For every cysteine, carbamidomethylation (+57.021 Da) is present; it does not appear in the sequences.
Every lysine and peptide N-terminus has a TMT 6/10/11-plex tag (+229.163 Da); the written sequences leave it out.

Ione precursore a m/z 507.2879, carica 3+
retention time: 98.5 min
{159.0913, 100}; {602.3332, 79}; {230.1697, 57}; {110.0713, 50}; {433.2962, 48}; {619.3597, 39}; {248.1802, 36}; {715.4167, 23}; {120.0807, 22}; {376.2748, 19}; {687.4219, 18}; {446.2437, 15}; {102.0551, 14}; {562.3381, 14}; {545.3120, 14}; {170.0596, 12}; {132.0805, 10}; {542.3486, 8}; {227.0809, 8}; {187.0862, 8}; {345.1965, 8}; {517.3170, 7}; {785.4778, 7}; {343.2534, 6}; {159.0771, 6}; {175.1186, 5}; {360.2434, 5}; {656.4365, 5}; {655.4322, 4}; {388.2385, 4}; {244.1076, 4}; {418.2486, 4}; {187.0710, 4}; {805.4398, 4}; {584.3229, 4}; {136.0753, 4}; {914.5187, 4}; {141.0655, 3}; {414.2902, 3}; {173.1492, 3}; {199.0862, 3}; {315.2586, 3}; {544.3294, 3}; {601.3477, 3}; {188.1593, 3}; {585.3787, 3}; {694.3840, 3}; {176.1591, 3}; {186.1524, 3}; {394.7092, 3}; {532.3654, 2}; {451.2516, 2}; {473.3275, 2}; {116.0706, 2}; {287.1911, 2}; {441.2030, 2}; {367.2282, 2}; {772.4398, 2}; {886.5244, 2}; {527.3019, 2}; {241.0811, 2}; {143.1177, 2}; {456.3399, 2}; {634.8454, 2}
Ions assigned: 376.2748 -> y(1); 433.2962 -> y(2); 562.3381 -> y(3); 619.3597 -> y(4); 805.4398 -> y(5); 345.1965 -> b(1); 446.2437 -> b(2); 545.3120 -> b(3); 602.3332 -> b(4); 715.4167 -> b(5); 544.3294 -> y(3)-H2O; 601.3477 -> y(4)-H2O; 394.7092 -> y(5)-NH3 2+; 451.2516 -> y(6)-NH3 2+; 527.3019 -> b(3)-H2O; 584.3229 -> b(4)-H2O; 418.2486 -> a(2); 517.3170 -> a(3); 687.4219 -> a(5); 159.0771 -> internal GE-CO; 187.0710 -> internal GE; 244.1076 -> internal WG; 102.0551 -> imm(E); 159.0913 -> imm(W); 230.1697 -> whole tag
Rank 1: DTVGIWGEGK (99%)
Intensity explained: 66% | Bonds covered: 9 of 9 | Protein match: Amyloid beta precursor protein binding family B member 2 (Apbb2, Q9DBR4) | Observed mass: 1518.842 Da | Order not fixed by the main ion series: none

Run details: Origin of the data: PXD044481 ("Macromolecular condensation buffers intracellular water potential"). Sample species: Mus musculus. Lysis in urea, Lys-C/trypsin digestion, TMT10plex labelling, pooled, basic pH reverse-phase fractionation into 18 fractions, nanoLC-MS/MS on Q Exactive Plus, data-dependent acquisition. Cleaved with trypsin. Spectra were acquired by HCD fragmentation.